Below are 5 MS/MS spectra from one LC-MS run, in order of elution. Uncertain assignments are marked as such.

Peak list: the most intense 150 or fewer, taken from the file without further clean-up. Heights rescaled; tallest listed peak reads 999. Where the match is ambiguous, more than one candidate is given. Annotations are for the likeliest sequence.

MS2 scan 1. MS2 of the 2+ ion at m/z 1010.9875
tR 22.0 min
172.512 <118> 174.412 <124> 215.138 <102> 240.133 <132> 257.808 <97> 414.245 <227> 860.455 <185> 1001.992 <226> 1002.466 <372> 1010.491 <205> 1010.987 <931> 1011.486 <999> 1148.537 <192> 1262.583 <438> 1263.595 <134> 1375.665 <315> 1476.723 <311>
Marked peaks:
  414.245 y4
  860.455 y9
  1148.537 y11 +C[Carbamidomethyl]Q
  1262.583 y12 +N
  1375.665 y13 +L
  1476.723 y14 +T
  240.133 b2-H2O
  1001.992 precursor-H2O²⁺
  1002.466 precursor-NH3²⁺
  1010.987 precursor²⁺
  215.138 int(TL)
  1011.486 precursor²⁺+i
  1263.595 y12+i
Rank 1: EKDTATLNC[Carbamidomethyl]QSSGSKPAAR (confidence 90%)

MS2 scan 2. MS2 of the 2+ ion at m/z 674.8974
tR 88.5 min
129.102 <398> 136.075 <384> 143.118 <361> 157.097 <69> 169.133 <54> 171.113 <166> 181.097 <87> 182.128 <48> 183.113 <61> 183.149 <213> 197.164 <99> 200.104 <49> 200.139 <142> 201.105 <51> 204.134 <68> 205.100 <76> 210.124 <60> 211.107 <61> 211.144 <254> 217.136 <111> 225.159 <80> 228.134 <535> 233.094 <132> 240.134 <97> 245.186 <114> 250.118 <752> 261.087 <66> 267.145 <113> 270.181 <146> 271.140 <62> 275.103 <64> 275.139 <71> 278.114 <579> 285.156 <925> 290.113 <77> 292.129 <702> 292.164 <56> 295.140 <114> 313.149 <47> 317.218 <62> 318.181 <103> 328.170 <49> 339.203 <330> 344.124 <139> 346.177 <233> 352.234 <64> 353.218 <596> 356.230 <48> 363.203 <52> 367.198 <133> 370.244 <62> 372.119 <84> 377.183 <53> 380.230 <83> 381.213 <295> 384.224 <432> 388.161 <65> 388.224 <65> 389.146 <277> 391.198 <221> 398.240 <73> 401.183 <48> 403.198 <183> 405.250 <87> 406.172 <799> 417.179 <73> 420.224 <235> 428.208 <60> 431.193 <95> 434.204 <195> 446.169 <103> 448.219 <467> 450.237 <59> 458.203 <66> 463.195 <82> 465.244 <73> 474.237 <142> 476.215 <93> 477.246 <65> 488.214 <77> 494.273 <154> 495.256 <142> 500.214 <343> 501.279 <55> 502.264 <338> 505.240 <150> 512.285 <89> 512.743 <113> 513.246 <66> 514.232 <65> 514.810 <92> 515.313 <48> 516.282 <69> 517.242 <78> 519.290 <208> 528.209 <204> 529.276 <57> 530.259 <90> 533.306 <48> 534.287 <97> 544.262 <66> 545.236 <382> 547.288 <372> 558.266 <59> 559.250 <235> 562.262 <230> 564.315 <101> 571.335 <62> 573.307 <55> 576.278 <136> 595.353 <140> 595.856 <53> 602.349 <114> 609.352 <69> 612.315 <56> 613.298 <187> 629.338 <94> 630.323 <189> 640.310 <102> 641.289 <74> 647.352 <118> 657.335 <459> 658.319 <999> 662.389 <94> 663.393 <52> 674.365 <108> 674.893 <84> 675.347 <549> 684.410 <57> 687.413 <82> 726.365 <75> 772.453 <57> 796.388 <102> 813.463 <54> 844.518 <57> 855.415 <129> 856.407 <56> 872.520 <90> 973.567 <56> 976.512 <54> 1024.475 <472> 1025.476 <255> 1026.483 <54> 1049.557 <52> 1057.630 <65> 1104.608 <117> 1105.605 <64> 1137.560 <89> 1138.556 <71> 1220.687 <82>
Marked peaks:
  245.186 y2 +LL
  687.413 y6
  1057.630 y9 +LEK
  1220.687 y10 +Y
  292.164 b2 +KY
  405.250 b3 +L
  534.287 b4 +E
  662.389 b5 +K
  380.230 b6²⁺ +P
  872.520 b7 +I
  973.567 b8 +T
  1104.608 b9 +M
  609.352 b10²⁺ +L
  602.349 y10-NH3²⁺
  275.139 b2-NH3
  388.224 b3-NH3
  516.282 b4-H2O
  136.075 immonium Y
  663.393 b5+i
  1105.605 b9+i
Rank 1: KYLEKPITMLL (confidence 90%)

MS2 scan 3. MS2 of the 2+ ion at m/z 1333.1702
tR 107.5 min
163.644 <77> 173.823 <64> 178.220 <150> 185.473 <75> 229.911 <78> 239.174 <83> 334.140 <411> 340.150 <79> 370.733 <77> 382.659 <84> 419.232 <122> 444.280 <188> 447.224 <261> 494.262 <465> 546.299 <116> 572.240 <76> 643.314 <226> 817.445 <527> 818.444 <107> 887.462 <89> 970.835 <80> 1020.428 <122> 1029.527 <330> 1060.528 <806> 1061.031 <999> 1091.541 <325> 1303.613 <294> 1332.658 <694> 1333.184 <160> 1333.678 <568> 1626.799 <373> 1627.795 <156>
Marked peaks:
  444.280 y4
  817.445 y7 +PEF
  1029.527 y9 +PD
  1626.799 y14
  1060.528 y19²⁺
  334.140 b3 +AFD
  447.224 b4 +L
  546.299 b5 +V
  419.232 a4
  494.262 int(PPEAV)
  818.444 y7+i
  1061.031 y19²⁺+i
  1627.795 y14+i
Rank 1: AFDLVPPEAVPEQKDPDPEFPTVK (confidence 90%)

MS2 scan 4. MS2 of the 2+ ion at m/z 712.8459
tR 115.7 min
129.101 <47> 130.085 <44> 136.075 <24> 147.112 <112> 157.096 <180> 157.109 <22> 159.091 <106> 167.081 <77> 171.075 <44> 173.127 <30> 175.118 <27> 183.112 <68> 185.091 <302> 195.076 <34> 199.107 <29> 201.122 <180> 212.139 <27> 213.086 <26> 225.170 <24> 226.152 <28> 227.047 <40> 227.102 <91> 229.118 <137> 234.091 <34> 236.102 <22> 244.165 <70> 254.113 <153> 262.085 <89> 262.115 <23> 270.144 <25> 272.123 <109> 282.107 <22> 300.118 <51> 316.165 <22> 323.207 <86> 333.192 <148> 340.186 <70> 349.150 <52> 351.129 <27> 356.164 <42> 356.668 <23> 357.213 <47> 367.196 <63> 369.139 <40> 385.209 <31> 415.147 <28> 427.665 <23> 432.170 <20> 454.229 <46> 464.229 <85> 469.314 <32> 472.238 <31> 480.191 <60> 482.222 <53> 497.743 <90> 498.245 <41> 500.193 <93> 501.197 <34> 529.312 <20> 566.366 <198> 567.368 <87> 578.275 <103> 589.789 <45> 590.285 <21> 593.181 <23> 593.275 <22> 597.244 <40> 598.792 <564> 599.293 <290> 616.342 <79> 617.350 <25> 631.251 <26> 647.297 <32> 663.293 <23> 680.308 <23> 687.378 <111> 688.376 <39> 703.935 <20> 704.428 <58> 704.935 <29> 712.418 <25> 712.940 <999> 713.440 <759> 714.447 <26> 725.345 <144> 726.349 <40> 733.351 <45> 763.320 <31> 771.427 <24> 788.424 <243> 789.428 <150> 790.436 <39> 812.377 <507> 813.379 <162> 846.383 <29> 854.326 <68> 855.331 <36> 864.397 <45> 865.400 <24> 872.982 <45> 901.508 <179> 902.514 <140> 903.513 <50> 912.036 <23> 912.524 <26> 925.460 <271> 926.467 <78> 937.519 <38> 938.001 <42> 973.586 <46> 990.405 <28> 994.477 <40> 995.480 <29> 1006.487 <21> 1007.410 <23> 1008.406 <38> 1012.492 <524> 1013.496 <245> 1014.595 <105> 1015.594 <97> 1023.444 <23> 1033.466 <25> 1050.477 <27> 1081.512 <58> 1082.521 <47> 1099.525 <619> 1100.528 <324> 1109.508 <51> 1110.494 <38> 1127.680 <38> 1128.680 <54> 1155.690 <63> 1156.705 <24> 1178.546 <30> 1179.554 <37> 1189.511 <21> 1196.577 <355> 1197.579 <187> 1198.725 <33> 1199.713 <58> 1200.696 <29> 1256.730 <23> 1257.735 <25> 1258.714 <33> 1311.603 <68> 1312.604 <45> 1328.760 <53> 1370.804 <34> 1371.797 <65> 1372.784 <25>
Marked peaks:
  147.112 y1 +K
  333.192 y2 +W
  464.229 y3 +M
  578.275 y4 +N
  725.345 y5 +F
  812.377 y6 +S
  925.460 y7 +L
  1012.492 y8 +S
  1099.525 y9 +S
  1196.577 y10 +P
  598.792 y10²⁺
  1311.603 y11 +D
  229.118 b2 +ID
  129.101 y1-H2O
  130.085 y1-NH3
  316.165 y2-NH3
  454.229 y7-H2O²⁺
  994.477 y8-H2O
  497.743 y8-H2O²⁺
  1081.512 y9-H2O
  1179.554 y10-NH3
  589.789 y10-H2O²⁺
  647.297 y11-H2O²⁺
  482.222 b5-H2O
  201.122 a2
  157.096 int(PS-CO)
  167.081 int(PS-H2O)
  185.091 int(PS)
  213.086 int(DP)
  254.113 int(PSS-H2O)
  272.123 int(PSS)
  282.107 int(DPS-H2O)
  300.118 int(DPS)
  349.150 int(SFN)
  385.209 int(PSSL)
  432.170 int(NMW)
  472.238 int(PSSLS)
  480.191 int(SFNM)
  159.091 immonium W
  498.245 y8-H2O²⁺+i
  590.285 y10-H2O²⁺+i
  599.293 y10²⁺+i
  726.349 y5+i
  813.379 y6+i
  926.467 y7+i
  995.480 y8-H2O+i
  1013.496 y8+i
  1082.521 y9-H2O+i
  1100.528 y9+i
  1197.579 y10+i
  1312.604 y11+i
Rank 1: IDPSSLSFNMWK (confidence 99%)

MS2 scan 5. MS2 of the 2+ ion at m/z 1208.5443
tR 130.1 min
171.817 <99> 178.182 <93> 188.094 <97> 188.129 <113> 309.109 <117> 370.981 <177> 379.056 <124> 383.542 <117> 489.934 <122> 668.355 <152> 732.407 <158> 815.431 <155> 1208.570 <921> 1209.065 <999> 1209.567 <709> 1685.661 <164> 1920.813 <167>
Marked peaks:
  668.355 y6
  815.431 y7 +F
  1920.813 y16
  732.407 b7
Rank 1: EGPLVHVAC[Carbamidomethyl]C[Carbamidomethyl]C[Carbamidomethyl]GNFFSSLFSK (confidence 60%) / something else (confidence 40%)

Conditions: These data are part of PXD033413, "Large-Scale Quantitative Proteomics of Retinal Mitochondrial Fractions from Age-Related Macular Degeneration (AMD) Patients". The material is from Homo sapiens. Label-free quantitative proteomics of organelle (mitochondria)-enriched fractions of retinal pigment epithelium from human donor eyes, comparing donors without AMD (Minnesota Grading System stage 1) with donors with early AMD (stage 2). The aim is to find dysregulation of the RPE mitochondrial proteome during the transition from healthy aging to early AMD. Conditions of this sample: material: retinal pigment epithelium, organelle-enriched fraction; clinical group: early AMD (Minnesota Grading System stage 2). The enzyme used for digestion was trypsin. MS instrument: Orbitrap Fusion Lumos.